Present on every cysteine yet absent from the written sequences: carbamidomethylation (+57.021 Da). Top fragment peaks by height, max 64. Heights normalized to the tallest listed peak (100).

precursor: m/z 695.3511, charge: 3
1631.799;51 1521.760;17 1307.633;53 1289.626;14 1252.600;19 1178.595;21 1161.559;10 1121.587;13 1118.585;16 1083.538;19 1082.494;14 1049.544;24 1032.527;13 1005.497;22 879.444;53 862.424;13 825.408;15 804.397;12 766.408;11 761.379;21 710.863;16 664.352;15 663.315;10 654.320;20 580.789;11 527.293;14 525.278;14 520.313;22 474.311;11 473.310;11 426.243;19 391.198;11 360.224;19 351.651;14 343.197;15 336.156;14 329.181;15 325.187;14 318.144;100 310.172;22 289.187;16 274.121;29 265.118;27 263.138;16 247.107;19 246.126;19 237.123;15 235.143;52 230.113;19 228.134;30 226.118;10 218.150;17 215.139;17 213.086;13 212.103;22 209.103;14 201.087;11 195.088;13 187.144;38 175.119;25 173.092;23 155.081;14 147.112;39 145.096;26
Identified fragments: b3-H2O 318.14, y8 879.44, y12 1307.63, internal-YV-CO 235.14, y15-H2O 1631.80, y1 147.11, internal-TI-CO 187.14, internal-VQ 228.13, internal-TY 265.12, y3^2 145.10, y10 1049.54, b2 173.09, internal-QT-H2O 212.10, y14^2 761.38, y11 1178.60, y12^2 654.32, internal-TY-H2O 247.11, internal-QT 230.11, y4 426.24, y2 218.15, internal-TI 215.14, y14 1521.76, y13^2 710.86, internal-YV 263.14, y3 289.19, y15^2 825.41, internal-VQT 329.18, y6 664.35, internal-TY-CO 237.12, internal-QTI 343.20, y5 527.29, y12-H2O 1289.63, internal-QTI-H2O 325.19, b3 336.16, b2-H2O 155.08, internal-HA 209.10, y10^2 525.28, y10-NH3 1032.53, y8-NH3 862.42, internal-YVQ 391.20, y11-H2O^2 580.79, y11-NH3 1161.56
Likeliest peptide: ATYVQTIEEGINTHTHAAK (0.99)
Calculated mass: 2083.0334 Da
Precursor mass error: -0.9 ppm
Explained intensity: 74%
Bonds covered: 15 of 18
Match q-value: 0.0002
Measured neutral mass: 2083.031 Da
Stretches of unproven order: A1-T2, G10-I11, N12-T13

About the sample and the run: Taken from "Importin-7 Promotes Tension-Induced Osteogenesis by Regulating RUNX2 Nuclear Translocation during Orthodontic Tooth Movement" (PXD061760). Species: Rattus norvegicus. Experimental condition: material: bone marrow mesenchymal stem cells (lysate); pull-down: anti-IPO7 antibody; extract: immunoprecipitate. Proteins were proteolysed with trypsin. Data were collected on Q Exactive. Fragments with a clear isotope pattern were recalculated as singly charged ions.